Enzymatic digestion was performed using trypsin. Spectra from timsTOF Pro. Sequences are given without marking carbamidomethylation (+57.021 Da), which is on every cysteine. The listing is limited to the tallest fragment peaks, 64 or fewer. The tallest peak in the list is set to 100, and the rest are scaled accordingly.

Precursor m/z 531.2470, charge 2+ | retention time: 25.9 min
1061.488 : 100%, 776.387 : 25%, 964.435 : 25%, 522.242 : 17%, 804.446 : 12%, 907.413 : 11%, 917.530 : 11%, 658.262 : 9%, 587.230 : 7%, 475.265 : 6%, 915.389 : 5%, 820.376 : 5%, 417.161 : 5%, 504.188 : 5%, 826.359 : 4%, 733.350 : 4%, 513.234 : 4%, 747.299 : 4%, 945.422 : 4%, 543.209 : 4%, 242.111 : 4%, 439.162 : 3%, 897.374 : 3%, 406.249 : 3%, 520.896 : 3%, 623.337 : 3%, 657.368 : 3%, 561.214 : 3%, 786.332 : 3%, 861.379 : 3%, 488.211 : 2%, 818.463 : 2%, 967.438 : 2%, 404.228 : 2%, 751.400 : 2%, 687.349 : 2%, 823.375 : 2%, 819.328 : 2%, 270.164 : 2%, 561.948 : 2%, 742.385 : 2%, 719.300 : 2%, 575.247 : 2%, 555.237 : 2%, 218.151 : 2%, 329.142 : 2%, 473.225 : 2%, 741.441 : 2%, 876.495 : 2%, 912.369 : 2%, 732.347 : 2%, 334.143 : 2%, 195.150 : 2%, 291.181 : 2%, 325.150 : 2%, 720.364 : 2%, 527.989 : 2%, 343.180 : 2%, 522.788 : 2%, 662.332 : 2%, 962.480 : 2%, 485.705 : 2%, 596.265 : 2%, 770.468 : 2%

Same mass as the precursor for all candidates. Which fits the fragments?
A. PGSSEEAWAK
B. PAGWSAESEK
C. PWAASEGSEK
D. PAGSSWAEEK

Which one? A, PGSSEEAWAK. Count the b and y ions that match: 12 for A, 3 for B, 3 for C and 3 for D.

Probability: 0.99
Marked peaks: y2+ at 218.151 | b3+ at 242.111 | b4+ at 329.142 | y3+ at 404.228 | SEEA internal at 417.161 | y4+ at 475.265 | prec-H2O++ at 522.242 | b6+ at 587.230 | b7+ at 658.262 | y6+ at 733.350 | y7+ at 820.376 | b9-H2O+ at 897.374 | y8+ at 907.413 | b9+ at 915.389 | y9+ at 964.435 | prec+ at 1061.488